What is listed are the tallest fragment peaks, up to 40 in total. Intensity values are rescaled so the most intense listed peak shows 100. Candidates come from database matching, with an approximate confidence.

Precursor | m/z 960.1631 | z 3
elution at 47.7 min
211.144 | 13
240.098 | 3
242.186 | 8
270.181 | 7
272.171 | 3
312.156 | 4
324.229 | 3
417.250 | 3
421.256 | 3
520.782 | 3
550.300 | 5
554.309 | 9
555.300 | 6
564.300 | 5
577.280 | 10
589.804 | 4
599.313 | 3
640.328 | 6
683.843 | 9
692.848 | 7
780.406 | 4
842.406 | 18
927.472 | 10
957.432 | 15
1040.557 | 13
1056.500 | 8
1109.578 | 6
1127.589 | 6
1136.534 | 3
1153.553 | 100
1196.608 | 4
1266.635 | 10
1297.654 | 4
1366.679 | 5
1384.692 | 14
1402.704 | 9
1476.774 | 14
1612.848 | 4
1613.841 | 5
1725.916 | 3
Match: (+57.02)-VIFHPEFLSSTSPLLPVDYEEFVR, possible
Ions assigned:
1153.55	y9
842.41	y6
957.43	y7
1384.69	b12-H2O
1476.77	y12
1040.56	b8
211.14	int(PL)
927.47	b7
577.28	y9^2+
1266.64	y10
554.31	b4
1402.70	b12
242.19	a2
1056.50	y8
692.85	b12-H2O^2+
270.18	b2
1127.59	b9
1109.58	b9-H2O
564.30	b9^2+
550.30	y4
1613.84	b14 isotope
312.16	int(PVD)
1297.65	b11-H2O
1196.61	b10-H2O
1612.85	b14
780.41	b6
417.25	b3
421.26	y3
1725.92	b15
324.23	int(PLL)
520.78	b8^2+
1136.53	y9-NH3

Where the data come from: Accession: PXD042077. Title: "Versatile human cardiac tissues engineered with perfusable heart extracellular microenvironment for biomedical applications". The specimen is from Sus scrofa domesticus. Recorded for this sample: material: decellularized heart extracellular matrix hydrogel. The peptides come from proteins digested with trypsin. Acquisition details: instrument Q Exactive HF, fragmentation HCD.